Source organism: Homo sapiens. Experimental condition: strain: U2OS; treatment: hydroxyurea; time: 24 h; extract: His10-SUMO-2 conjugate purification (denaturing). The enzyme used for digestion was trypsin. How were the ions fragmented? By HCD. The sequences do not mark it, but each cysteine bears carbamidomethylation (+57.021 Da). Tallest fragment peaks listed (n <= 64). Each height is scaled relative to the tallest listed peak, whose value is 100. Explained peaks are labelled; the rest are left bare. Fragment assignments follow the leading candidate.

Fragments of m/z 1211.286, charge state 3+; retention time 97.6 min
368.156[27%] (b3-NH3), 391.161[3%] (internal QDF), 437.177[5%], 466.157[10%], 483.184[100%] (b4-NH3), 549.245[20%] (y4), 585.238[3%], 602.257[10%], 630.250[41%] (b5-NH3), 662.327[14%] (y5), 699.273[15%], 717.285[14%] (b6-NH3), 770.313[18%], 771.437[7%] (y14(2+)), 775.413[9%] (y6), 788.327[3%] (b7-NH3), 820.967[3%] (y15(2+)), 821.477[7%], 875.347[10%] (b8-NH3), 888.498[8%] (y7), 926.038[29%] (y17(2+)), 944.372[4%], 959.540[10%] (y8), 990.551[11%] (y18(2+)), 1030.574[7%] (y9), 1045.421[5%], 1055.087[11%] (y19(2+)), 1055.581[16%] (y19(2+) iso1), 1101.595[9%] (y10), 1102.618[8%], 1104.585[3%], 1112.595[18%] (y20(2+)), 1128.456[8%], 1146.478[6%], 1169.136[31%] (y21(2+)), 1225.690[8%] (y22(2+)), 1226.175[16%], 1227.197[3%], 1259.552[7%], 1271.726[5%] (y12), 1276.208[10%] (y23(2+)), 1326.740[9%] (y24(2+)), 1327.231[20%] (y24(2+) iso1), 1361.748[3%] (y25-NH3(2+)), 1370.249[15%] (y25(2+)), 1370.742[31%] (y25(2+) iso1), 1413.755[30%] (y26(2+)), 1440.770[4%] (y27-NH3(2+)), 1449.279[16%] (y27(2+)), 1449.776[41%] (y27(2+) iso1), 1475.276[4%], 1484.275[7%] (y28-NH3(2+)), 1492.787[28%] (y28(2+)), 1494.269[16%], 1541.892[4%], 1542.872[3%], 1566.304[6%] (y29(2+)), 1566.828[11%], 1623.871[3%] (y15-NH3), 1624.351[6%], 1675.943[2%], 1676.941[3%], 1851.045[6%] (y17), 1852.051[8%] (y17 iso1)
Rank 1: QQQDFSASSTTILDEEPIVNRGLAAALLLCQNK with an M+1 precursor
Certainty: likely, 80%
Lower-ranked matches: Q[Deamidated]QQDFSASSTTILDEEPIVNRGLAAALLLCQNK [unlikely, 10%]
Taxon: Homo sapiens
Observed mass: 3630.836 Da (M+1 peak)